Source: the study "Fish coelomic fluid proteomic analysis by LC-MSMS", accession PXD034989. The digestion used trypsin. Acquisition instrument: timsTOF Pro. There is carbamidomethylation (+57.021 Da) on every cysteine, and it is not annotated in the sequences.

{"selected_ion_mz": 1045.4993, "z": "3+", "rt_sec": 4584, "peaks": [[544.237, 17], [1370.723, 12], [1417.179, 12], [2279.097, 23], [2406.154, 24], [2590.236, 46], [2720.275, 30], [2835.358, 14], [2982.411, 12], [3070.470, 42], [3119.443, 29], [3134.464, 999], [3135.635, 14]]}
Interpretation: GPM[+15.9949]IEGQQYELQCDVHDVAPVEYLTVK
Chance of being right: 60%
Lower-ranked matches: n/a
Ion assignments:
mz,ion
544.237,b(5)+
1370.723,y(12)+
1417.179,y(24)++
2406.154,y(20)+
2720.275,y(23)+
3134.464,p+